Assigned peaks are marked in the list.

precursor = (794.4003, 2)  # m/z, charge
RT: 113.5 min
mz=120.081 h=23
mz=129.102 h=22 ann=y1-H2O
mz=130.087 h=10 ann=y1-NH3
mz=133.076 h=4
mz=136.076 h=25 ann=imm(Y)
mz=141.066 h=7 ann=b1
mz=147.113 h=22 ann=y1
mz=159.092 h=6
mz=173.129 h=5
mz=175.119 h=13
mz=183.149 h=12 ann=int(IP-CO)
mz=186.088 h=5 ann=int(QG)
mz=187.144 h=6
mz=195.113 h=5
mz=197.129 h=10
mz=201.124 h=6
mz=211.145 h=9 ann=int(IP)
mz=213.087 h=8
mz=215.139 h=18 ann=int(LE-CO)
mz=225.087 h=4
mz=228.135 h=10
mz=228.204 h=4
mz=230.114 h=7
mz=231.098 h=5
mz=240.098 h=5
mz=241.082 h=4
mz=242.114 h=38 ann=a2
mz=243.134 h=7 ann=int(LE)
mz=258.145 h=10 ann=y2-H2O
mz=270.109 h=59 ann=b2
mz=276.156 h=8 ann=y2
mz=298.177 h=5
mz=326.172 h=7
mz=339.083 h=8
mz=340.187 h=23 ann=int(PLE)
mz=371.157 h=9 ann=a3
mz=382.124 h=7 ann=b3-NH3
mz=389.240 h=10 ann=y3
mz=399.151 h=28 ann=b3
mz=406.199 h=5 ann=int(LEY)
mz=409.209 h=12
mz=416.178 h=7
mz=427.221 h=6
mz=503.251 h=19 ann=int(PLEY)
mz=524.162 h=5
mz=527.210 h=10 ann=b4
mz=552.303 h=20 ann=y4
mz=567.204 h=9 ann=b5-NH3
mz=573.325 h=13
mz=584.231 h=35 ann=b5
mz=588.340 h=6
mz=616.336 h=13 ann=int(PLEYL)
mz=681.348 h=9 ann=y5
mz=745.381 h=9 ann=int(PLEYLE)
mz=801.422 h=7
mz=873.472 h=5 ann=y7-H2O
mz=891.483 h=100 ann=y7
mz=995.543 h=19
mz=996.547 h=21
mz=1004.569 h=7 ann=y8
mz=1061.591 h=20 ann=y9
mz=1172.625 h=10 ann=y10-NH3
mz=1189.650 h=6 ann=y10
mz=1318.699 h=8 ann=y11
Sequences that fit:
- (+26)-NEEQGIPLEYLEK, probability 0.90
PTMs: an acetaldehyde adduct on the N-terminus; Monoisotopic mass: 1586.7828 Da; Precursor error: +2.0 ppm; Intensity explained: 72%; Bonds covered: 11 of 12; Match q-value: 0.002; Source protein: Deoxycytidine kinase (DCK, P27707); Order not shown by the fragments: P7-L8

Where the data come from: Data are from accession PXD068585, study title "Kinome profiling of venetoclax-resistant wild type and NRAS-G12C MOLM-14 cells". Sample from Homo sapiens. The sample: strain: MOLM-14; material: cells; genotype: NRAS G12C; extract: multiplexed kinase inhibitor bead enrichment. Peptides were generated by digestion with trypsin. Run on Q Exactive HF, fragmented with HCD.